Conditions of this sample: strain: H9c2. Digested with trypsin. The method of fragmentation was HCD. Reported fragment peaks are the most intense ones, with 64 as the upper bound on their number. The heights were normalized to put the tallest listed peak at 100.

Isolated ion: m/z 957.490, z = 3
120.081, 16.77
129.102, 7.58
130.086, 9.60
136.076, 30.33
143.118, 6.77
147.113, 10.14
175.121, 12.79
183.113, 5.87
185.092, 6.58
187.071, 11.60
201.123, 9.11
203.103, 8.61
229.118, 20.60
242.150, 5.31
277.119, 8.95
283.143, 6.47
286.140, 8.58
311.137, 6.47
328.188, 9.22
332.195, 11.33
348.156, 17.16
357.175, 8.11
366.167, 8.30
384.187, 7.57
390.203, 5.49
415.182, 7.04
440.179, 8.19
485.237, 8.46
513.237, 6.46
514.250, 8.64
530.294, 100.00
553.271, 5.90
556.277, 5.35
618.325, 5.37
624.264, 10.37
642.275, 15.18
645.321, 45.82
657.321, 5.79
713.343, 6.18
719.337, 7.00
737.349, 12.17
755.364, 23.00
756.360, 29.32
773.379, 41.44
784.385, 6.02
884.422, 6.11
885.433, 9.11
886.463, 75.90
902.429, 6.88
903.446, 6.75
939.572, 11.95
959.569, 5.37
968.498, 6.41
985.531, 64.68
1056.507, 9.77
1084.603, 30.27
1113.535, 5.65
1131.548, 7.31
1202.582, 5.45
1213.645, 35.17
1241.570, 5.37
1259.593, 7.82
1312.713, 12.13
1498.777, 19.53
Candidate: TTYFEIFTAGAGIGEVEVVIQDPTGQK
Certainty: secure, 99%
Mods: none
Calculated monoisotopic mass: 2869.4386 Da
Intensity explained: 88%
Bonds covered: 20 of 26
Order taken from the database: T8-G10, G14-E15, P23-T24, G25-Q26
Fragment ions:
120.081, 16.77 <immonium F>
129.102, 7.58 <y1-H2O+>
130.086, 9.60 <y1-NH3+>
136.076, 30.33 <immonium Y>
143.118, 6.77 <?>
147.113, 10.14 <y1+>
175.121, 12.79 <?>
183.113, 5.87 <?>
185.092, 6.58 <b2-H2O+>
187.071, 11.60 <int(GE)>
201.123, 9.11 <int(EV-CO)>
203.103, 8.61 <b2+>
229.118, 20.60 <int(EV)>
242.150, 5.31 <int(IQ)>
277.119, 8.95 <int(FE)>
283.143, 6.47 <int(YF-CO)>
286.140, 8.58 <int(GEV)>
311.137, 6.47 <int(YF)>
328.188, 9.22 <int(VEV)>
332.195, 11.33 <y3+>
348.156, 17.16 <b3-H2O+>
357.175, 8.11 <int(IQD)>
366.167, 8.30 <b3+>
384.187, 7.57 <int(PTGQ)>
390.203, 5.49 <int(FEI)>
415.182, 7.04 <int(GEVE)>
440.179, 8.19 <int(YFE)>
485.237, 8.46 <a4+>
513.237, 6.46 <b4+>
514.250, 8.64 <?>
530.294, 100.00 <y5+>
553.271, 5.90 <?>
556.277, 5.35 <?>
618.325, 5.37 <?>
624.264, 10.37 <b5-H2O+>
642.275, 15.18 <b5+>
645.321, 45.82 <y6+>
657.321, 5.79 <?>
713.343, 6.18 <?>
719.337, 7.00 <?>
737.349, 12.17 <b6-H2O+>
755.364, 23.00 <b6+>
756.360, 29.32 <y7-NH3+>
773.379, 41.44 <y7+>
784.385, 6.02 <?>
884.422, 6.11 <b7-H2O+>
885.433, 9.11 <?>
886.463, 75.90 <y8+>
902.429, 6.88 <b7+>
903.446, 6.75 <?>
939.572, 11.95 <?>
959.569, 5.37 <?>
968.498, 6.41 <y9-NH3+>
985.531, 64.68 <y9+>
1056.507, 9.77 <b9-H2O+>
1084.603, 30.27 <y10+>
1113.535, 5.65 <b10-H2O+>
1131.548, 7.31 <b10+>
1202.582, 5.45 <b11+>
1213.645, 35.17 <y11+>
1241.570, 5.37 <?>
1259.593, 7.82 <b12+>
1312.713, 12.13 <y12+>
1498.777, 19.53 <y14+>